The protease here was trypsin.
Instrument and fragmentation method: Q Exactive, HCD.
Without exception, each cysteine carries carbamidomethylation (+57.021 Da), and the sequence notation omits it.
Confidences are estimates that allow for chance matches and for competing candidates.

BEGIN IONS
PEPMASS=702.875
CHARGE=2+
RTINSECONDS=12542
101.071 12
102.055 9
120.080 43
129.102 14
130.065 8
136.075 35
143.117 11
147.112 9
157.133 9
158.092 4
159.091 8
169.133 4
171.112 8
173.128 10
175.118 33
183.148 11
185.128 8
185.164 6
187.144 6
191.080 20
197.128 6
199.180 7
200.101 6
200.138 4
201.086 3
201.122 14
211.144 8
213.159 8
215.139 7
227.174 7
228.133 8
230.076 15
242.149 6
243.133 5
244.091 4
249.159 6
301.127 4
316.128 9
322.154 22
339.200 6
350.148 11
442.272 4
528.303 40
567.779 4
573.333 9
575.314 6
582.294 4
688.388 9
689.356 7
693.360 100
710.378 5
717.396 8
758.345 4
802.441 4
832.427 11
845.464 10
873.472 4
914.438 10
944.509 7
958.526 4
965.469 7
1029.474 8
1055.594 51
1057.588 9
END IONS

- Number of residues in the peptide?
  The peptide has 11 residues.

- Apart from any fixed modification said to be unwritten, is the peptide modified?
  Modifications to report: none.

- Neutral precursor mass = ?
  From (m/z − 1.00728) × 2 we get 1403.735 Da.

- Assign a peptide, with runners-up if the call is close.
  YWPLQQFGPLR
Certainty: 95%

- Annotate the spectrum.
  imm(Q) (101.071), imm(F) (120.080), imm(Y) (136.075), y1-NH3 (158.092), imm(W) (159.091), y1 (175.118), a2 (322.154), int(PLQ) (339.200), b2 (350.148), y4 (442.272), y9 2+ (528.303), y6 (717.396), y7 (845.464), y8 (958.526), y9 (1055.594)

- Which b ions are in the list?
  b2.

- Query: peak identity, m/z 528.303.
  The m/z 528.303 peak is y9 2+, meaning the last 9 residues (PLQQFGPLR), charge 2+.